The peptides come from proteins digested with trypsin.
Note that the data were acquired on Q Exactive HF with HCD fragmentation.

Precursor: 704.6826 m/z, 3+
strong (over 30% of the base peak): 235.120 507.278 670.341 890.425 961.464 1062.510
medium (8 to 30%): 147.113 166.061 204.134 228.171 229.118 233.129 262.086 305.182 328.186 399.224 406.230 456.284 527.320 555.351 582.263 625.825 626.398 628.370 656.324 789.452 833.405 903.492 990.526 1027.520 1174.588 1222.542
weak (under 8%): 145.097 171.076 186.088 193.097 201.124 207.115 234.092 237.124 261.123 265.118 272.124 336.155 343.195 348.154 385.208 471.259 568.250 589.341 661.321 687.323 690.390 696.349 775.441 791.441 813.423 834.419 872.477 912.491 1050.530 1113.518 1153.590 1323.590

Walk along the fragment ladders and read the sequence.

Precursor m/z 704.6826 at 3+ works out to 2111.026 Da neutral mass.

The y ladder begins at 19.018 (water plus a proton) and is read from the C-terminus:
y1 147.113: +128.095 = K
y2 204.134: +57.021 = G
y3 305.182: +101.048 = T
y4 406.230: +101.048 = T
y5 507.278: +101.048 = T
y6 670.341: +163.063 = Y
y7 833.405: +163.064 = Y
y8 890.425: +57.020 = G
y9 961.464: +71.039 = A
y10 1062.510: +101.046 = T
y11 1222.542: +160.032 = C(+57.02)
y12 1323.590: +101.048 = T
Final y -> MH+: 788.44 = unidentified residues

Take a proton (1.007) as the start and read the b series from the N-terminus:
b2 228.171: +227.164 = a gap consistent with K + V
b3 343.195: +115.024 = D
b4 456.284: +113.089 = L/I
b5 555.351: +99.067 = V
b7 789.452: +234.101 = a gap consistent with A + Y, or F + S, or H + P
b9 1050.530: +261.078 = a gap consistent with C(+57.02) + T, or M(+15.99) + N

Sequence with mass gaps: [gap 227.164]DLV[gap 234.101]TC[Carbamidomethyl]TAGYYTTTGK. L = Leu or Ile.

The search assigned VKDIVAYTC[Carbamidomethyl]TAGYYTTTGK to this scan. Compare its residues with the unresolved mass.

227.164 Da is VK, whose residues add up to 227.163.
234.101 Da is AY, whose residues add up to 234.100.
Its calculated mass is 2111.025 Da, and the precursor gives 2111.026.

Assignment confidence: 0.99
Assignments: y1 147.113; y2 204.134; y3 305.182; y4 406.230; y5 507.278; y6 670.341; y7 833.405; y8 890.425; y9 961.464; y10 1062.510; y11 1222.542; y12 1323.590; b2 228.171; b3 343.195; b4 456.284; b5 555.351; b7 789.452; b9 1050.530; DI-CO internal 201.124; DI internal 229.118; TC[Carbamidomethyl]-CO internal 234.092; YT-CO internal 237.124; TC[Carbamidomethyl] internal 262.086; YT internal 265.118; DIV internal 328.186; AYT internal 336.155; DIVA internal 399.224